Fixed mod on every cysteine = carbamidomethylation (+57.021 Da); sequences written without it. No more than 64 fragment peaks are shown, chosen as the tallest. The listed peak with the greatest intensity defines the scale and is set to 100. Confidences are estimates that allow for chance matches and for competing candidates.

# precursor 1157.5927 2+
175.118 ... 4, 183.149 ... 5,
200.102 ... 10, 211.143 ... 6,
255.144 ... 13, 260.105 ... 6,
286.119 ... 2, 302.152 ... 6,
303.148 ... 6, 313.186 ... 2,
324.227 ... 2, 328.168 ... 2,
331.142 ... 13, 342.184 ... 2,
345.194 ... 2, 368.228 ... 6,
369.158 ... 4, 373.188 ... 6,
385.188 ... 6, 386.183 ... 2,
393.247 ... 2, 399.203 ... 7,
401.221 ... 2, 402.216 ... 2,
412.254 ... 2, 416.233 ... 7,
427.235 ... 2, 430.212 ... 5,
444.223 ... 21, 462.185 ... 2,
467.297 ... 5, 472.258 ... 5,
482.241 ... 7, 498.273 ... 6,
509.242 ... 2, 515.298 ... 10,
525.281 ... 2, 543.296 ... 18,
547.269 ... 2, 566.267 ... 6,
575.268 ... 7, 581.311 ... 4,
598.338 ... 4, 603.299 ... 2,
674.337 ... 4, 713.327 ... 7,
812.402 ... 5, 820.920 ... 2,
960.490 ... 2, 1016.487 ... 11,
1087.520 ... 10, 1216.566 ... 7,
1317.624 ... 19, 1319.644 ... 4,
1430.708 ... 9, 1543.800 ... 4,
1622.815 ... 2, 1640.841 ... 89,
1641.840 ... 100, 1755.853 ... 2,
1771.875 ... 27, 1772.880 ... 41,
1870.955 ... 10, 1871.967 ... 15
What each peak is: 175.118: y1, 183.149: int(PL-28), 200.102: b3, 211.143: int(PL), 260.105: int(AGM), 302.152: int(GML), 303.148: a4, 324.227: int(PLL), 328.168: int(VMP), 331.142: b4, 342.184: int(MPL), 373.188: int(AGML), 401.221: int(GMLV), 416.233: a5, 444.223: b5, 509.242: y5, 515.298: a6, 525.281: b6-18, 543.296: b6, 566.267: y6, 674.337: b7, 713.327: y7, 812.402: y8, 820.920: y16^2, 1016.487: y10, 1087.520: y11, 1216.566: y12, 1317.624: y13, 1430.708: y14, 1543.800: y15, 1622.815: y16-18, 1640.841: y16, 1641.840: y16 M+1, 1771.875: y17, 1772.880: y17 M+1, 1870.955: y18, 1871.967: y18 M+1
Best candidate: AAGMLVMPLLTEAGFVFGGGYGR, probability 0.99
Modified residues: none; Calculated monoisotopic mass: 2313.1650 Da; Precursor mass error: +2.5 ppm; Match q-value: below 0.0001; Measured neutral mass: 2313.171 Da; Residues whose order the peaks leave open: A1-G3, G14-F15, G19-G22

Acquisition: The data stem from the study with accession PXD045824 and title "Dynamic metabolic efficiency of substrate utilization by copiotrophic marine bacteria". Species listed for the study: Alteromonas macleodii and Ruegeria pomeroyi DSS-3. Recorded for this sample: strain: DSS-3; material: cells; medium: glucose + acetate. The peptides result from digestion with trypsin. Mass spectrometer: Orbitrap Fusion.